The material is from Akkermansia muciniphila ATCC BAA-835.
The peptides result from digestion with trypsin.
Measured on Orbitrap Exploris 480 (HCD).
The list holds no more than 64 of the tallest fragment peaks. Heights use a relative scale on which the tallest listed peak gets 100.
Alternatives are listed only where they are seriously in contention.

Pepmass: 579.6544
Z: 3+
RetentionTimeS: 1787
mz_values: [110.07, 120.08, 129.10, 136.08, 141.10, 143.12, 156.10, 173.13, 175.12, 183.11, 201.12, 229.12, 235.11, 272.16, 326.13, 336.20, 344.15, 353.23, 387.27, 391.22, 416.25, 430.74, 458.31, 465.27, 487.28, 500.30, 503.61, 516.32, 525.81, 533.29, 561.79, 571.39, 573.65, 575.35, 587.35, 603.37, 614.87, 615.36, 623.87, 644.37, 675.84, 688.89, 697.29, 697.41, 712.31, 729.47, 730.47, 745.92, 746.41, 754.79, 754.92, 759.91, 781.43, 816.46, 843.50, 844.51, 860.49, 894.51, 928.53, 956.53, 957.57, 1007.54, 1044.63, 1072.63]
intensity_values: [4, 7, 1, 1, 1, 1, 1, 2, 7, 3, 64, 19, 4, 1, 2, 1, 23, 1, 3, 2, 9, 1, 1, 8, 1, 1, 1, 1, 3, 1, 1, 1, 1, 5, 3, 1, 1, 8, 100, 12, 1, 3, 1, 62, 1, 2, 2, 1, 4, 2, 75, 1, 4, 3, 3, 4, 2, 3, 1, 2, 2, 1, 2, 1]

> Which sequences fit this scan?
DLDFPVRIHGAEIVR (very high, 99%)

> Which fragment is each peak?
175.12 (y1); 387.27 (y3); 516.32 (y4); 587.35 (y5); 644.37 (y6); 781.43 (y7); 391.22 (y7^2); 894.51 (y8); 525.81 (y9^2); 575.35 (y10^2); 623.87 (y11^2); 697.41 (y12^2); 465.27 (y12^3); 754.92 (y13^2); 503.61 (y13^3); 229.12 (b2); 344.15 (b3); 956.53 (b8); 675.84 (b12^2); 614.87 (y11-H2O^2); 615.36 (y11-NH3^2); 688.89 (y12-NH3^2); 745.92 (y13-H2O^2); 746.41 (y13-NH3^2); 326.13 (b3-H2O); 201.12 (a2); 928.53 (a8); 573.65 (precursor-H2O^3); 353.23 (internal-PVR); 500.30 (internal-FPVR); 603.37 (internal-PVRIH); 110.07 (imm(H)); 120.08 (imm(F))
Probable second peptide in the scan: LSLNGTIIVAR, 2+, precursor 578.86. Ions: 458.31 (y4); 571.39 (y5); 729.47 (y7); 843.50 (y8)